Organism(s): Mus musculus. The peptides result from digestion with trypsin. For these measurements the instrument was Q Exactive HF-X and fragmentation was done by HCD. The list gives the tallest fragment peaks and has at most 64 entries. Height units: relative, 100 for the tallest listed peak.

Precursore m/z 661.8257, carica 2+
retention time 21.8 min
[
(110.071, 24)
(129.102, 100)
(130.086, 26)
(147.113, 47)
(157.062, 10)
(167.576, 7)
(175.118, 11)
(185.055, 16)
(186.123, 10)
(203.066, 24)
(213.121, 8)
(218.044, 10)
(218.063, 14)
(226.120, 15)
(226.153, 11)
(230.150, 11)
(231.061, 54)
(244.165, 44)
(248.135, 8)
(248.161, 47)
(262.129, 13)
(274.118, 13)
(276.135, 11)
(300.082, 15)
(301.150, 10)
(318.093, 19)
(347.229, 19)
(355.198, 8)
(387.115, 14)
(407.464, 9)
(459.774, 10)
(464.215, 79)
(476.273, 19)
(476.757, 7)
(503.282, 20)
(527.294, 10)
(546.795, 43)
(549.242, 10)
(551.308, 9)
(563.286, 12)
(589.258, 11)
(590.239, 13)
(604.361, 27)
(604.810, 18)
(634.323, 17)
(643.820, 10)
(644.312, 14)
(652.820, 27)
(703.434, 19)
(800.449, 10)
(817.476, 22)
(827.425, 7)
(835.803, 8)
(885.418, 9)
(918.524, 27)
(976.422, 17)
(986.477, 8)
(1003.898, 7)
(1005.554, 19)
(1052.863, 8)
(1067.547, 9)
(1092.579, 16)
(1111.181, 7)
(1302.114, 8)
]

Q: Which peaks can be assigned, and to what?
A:
- y1, 147.113
- y2, 248.161
- y3, 347.229
- y4, 476.273
- y5, 604.361
- y6, 703.434
- y7, 817.476
- y8, 918.524
- y9, 1005.554
- y9 2+, 503.282
- y10, 1092.579
- y10 2+, 546.795
- b2, 231.061
- b3, 318.093
- b9, 976.422
- y1-H2O, 129.102
- y1-NH3, 130.086
- y2-H2O, 230.150
- y7-NH3, 800.449
- b3-H2O, 300.082
- b4-H2O, 387.115
- a2, 203.066
- precursor-H2O 2+, 652.820

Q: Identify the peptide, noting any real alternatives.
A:
  DDSSTNVKEVTK 99%

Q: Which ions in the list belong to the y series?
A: y1, y2, y3, y4, y5, y6, y7, y8, y9 and y10.